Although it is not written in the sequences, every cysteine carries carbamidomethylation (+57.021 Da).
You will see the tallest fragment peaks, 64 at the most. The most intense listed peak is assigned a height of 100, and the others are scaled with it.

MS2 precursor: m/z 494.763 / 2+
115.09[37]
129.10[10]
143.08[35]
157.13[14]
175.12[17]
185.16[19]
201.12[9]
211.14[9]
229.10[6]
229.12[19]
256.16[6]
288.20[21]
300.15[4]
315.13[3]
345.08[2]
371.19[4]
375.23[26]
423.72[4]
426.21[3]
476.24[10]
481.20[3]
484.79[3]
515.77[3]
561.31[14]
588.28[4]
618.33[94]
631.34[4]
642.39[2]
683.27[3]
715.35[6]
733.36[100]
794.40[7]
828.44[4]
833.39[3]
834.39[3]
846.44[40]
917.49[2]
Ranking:
* AALDGWTVR (0.99)
PTMs: none; Bonds covered: 7 of 8; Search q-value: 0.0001; Source protein: glycine oxidase (thiO, I7F6N2); Residues: 29-37; Organism: Mycolicibacterium smegmatis; Measured neutral mass: 987.511 Da
Identified fragments: y(6) = 733.36 | y(5) = 618.33 | y(7) = 846.44 | a(2) = 115.09 | b(2) = 143.08 | y(3) = 375.23 | internal LD = 229.12 | y(1) = 175.12 | y(4) = 561.31 | internal TV = 201.12 | b(3) = 256.16 | y(7)²⁺ = 423.72 | internal ALD = 300.15 | y(7)-H2O = 828.44 | b(4) = 371.19 | y(8) = 917.49

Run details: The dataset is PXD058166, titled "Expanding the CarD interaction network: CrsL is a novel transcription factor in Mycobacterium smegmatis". The sample was sourced from Mycolicibacterium smegmatis. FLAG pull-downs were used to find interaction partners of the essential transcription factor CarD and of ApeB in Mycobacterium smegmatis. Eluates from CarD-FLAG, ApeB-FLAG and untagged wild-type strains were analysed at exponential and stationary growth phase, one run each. Recorded for this sample: material: cells; genotype: ApeB-FLAG; treatment: anhydrotetracycline induction; dose: 10 ng/mL anhydrotetracycline; time: stationary phase (24 h); medium: Middlebrook 7H9 with 0.2% glycerol and 0.05% Tween 80; extract: anti-FLAG immunoprecipitation eluate. Digest: trypsin. Fragment spectra were generated by HCD and measured on Orbitrap Fusion Lumos.